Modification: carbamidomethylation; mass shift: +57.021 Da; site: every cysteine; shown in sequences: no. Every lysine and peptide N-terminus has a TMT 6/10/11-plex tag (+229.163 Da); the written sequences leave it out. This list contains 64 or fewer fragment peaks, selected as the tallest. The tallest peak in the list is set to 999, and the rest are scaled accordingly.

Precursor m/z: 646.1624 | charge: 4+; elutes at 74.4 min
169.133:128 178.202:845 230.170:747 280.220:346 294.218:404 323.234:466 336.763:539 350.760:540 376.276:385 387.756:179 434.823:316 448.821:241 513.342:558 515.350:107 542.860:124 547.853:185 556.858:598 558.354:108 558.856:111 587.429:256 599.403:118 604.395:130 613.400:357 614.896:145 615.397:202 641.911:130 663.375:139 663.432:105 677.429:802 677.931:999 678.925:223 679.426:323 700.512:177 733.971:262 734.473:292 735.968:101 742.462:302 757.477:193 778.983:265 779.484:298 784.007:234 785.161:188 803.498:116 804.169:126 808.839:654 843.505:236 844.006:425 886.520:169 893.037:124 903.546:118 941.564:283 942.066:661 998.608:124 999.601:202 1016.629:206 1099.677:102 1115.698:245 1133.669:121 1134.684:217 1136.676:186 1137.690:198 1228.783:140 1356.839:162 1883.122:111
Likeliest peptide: KLPVESIQIVLEELRK
Confidence in the match: almost certain, 99%
Molecular formula: C110[13C]12H212N25[15N]3O31 | Mass error: +0.7 ppm | Matched intensity: 66% | Bonds covered: 14 of 15 | Source protein: Vacuolar protein-sorting-associated protein 25 (Vps25, Q9CQ80) | Residues: 68-83 | Organism: Mus musculus | Observed mass: 2580.620 Da | Order taken from the database: L14-R15
Annotated peaks: tag ion at 230.17, b1++ at 294.22, y3++ at 323.23, b2++ at 350.76, y1 at 376.28, y4++ at 387.76, b4++ at 448.82, b5++ at 513.34, y2-NH3 at 515.35, b6-H2O++ at 547.85, b6++ at 556.86, y7++ at 558.35, y7++ isotope at 558.86, b1 at 587.43, b7-H2O++ at 604.40, b7++ at 613.40, y8++ at 614.90, y8++ isotope at 615.40, prec-NH3++++ at 641.91, b8++ at 677.43, b8++ isotope at 677.93, y9++ at 678.93, y9++ isotope at 679.43, b2 at 700.51, b9++ at 733.97, b9++ isotope at 734.47, y4-NH3 at 757.48, y11++ at 778.98, y11++ isotope at 779.48, y12++ at 843.51, y12++ isotope at 844.01, y5-NH3 at 886.52, y13++ at 893.04, y5 at 903.55, y14++ at 941.56, y6-NH3 at 999.60, y6 at 1016.63, y7 at 1115.70, y8 at 1228.78, y9 at 1356.84

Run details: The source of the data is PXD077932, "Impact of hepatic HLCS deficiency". Organism(s): Mus musculus. The sample: run type: fraction series; material: liver; genotype: Hlcs floxed; time: 24 h fasted; tmt mix: eGFP-injected control and iCre-injected Hlcs liver knockout; fraction: 12. Digestion enzyme: trypsin. MS/MS on Orbitrap Fusion Lumos, fragmentation by HCD.